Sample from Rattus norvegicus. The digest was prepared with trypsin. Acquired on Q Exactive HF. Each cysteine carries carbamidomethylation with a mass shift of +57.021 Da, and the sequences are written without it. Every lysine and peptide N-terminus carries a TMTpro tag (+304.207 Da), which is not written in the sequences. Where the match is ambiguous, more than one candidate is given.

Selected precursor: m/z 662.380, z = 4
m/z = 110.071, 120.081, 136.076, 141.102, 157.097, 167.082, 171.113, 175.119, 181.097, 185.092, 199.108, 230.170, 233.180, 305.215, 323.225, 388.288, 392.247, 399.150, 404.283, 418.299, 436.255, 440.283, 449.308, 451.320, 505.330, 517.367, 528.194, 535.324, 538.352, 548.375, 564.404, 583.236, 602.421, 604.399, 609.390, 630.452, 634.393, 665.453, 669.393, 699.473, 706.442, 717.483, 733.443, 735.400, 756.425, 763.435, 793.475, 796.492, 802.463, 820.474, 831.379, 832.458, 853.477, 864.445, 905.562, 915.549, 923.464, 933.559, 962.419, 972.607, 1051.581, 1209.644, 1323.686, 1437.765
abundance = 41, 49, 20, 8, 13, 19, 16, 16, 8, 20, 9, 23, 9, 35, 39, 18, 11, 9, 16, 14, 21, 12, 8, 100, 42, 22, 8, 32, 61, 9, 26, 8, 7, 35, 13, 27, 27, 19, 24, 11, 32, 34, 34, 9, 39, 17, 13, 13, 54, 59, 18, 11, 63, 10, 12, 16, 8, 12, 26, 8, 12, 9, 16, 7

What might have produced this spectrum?
1. VLLSPSAPSGGQDQVLSPASK	99%

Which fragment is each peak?
451.320 = y1, 538.352 = y2, 609.390 = y3, 706.442 = y4, 793.475 = y5, 404.283 = b1, 517.367 = b2, 630.452 = b3, 717.483 = b4, 972.607 = b7, 699.473 = b4-H2O, 305.215 = whole tag

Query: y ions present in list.
y1, y2, y3, y4 and y5.